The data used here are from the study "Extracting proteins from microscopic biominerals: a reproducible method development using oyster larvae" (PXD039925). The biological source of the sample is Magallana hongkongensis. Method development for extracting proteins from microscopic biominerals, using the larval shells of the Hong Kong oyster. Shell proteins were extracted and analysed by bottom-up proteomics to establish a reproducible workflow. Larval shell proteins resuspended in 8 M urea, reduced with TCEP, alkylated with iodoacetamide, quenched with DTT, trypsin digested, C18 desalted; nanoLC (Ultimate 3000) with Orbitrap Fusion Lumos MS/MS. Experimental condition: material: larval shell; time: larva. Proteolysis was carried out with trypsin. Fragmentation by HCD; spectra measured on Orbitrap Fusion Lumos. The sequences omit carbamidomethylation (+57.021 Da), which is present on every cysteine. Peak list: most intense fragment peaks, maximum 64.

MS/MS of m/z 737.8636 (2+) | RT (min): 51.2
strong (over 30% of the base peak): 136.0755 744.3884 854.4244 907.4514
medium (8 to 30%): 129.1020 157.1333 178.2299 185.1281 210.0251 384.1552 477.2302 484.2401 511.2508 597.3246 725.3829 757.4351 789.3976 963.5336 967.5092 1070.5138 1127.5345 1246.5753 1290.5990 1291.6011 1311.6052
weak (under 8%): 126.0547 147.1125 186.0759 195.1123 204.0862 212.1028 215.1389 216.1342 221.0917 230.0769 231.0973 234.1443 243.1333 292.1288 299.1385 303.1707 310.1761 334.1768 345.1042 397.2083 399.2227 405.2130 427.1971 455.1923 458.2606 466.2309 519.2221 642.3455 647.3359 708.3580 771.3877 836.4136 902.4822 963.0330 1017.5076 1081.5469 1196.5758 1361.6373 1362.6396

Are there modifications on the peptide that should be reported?
Nope.

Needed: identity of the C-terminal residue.
Residue: lysine (K).

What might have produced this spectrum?
IAYGYYPGLGADSK
Certainty: firm, 99%

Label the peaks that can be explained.
m/z 147.11: y1+
m/z 234.14: y2+
m/z 477.23: y5+
m/z 647.34: y7+
m/z 744.39: y8+
m/z 907.45: y9+
m/z 1070.51: y10+
m/z 1127.53: y11+
m/z 1290.60: y12+
m/z 1361.64: y13+
m/z 185.13: b2+
m/z 405.21: b4+
m/z 129.10: y1-H2O+
m/z 216.13: y2-H2O+
m/z 157.13: a2+
m/z 292.13: AYG internal
m/z 384.16: YGY internal
m/z 455.19: AYGY internal
m/z 511.25: PGLGAD internal
m/z 136.08: imm Y
m/z 1291.60: y12+ 13C
m/z 1362.64: y13+ 13C